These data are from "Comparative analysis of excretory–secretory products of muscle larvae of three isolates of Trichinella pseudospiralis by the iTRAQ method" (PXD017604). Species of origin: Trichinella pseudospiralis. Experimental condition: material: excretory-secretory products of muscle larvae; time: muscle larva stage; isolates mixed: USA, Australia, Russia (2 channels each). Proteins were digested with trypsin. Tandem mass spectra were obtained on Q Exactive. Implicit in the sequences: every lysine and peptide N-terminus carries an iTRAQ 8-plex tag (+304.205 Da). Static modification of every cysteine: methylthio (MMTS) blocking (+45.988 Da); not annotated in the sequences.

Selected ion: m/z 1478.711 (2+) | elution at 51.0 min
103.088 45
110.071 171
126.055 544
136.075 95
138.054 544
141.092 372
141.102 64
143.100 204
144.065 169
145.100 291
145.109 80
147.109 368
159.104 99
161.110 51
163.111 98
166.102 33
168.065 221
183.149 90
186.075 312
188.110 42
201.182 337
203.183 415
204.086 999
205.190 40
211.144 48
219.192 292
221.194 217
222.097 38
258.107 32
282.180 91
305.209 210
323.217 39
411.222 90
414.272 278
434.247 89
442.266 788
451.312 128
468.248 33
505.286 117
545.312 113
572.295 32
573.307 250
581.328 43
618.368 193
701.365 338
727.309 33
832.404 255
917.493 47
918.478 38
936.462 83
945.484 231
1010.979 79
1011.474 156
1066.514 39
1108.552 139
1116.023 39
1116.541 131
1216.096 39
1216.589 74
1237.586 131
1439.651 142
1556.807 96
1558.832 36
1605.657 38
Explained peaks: 110.07: imm. H, 136.08: imm. Y, 258.11: int AEG, 282.18: int PLA, 305.21: tag ion, 411.22: int PLAE, 414.27: a1, 442.27: b1, 545.31: a2, 573.31: b2, 581.33: int PLAEGL, 701.37: b3, 832.40: b4, 917.49: a5, 936.46: y9, 945.48: b5, 1010.98: b11 2+, 1011.47: b11 2+ iso1, 1108.55: b6, 1216.10: b15 2+, 1216.59: b15 2+ iso1, 1237.59: b7, 1439.65: b9
Leading candidate: HMQMLYESDCKPLAEGLSSY
Conf.: 99%
Alternatives: none
Molecular formula: C114[13C]14H202N30[15N]2O39S4
Matched intensity: 35%
Peptide ends: one end was not made by the enzyme